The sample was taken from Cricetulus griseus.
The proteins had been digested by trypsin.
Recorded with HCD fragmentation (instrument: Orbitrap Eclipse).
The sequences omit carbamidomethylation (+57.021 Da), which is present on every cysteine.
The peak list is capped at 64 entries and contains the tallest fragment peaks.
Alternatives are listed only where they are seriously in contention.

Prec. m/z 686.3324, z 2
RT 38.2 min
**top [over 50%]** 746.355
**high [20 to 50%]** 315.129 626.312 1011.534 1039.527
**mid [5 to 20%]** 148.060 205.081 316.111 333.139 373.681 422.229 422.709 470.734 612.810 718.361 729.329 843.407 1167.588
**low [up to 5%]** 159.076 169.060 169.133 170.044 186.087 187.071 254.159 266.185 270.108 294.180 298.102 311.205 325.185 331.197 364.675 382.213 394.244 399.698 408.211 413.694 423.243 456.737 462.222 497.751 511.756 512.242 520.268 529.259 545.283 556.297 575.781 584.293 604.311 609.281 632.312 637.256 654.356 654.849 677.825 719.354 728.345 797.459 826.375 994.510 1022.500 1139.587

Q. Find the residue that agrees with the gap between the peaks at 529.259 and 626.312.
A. A gap of 97.053 fits proline (P), residue mass 97.053.

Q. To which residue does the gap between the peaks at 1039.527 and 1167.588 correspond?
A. The step is 128.061; glutamine (Q) has residue mass 128.059 and matches it.

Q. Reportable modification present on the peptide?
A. Negative.

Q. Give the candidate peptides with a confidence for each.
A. RPQYSNPPVQGE - 99%

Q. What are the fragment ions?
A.
ion	m/z
y1	148.060
y2	205.081
y3	333.139
y5	529.259
y6	626.312
b2	254.159
b4	545.283
b5	632.312
b6	746.355
b6 2+	373.681
b7	843.407
b8 2+	470.734
b9	1039.527
b9 2+	520.268
b10	1167.588
b10 2+	584.293
b11 2+	612.810
y2-H2O	187.071
y3-H2O	315.129
y3-NH3	316.111
y6-NH3	609.281
b6-H2O	728.345
b6-NH3	729.329
b6-H2O 2+	364.675
b7-NH3	826.375
b7-NH3 2+	413.694
b8-NH3 2+	462.222
b9-NH3	1022.500
b9-NH3 2+	511.756
b10-NH3 2+	575.781
a6	718.361
a9	1011.534
a10	1139.587
parent-NH3 2+	677.825
internal QG	186.087
internal PPV	294.180
internal PVQ	325.185

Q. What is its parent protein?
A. Y box protein 1 (Ybx1, A0A8C2LH34), residues 203 to 214 (not unique: other genes encoding it, 1).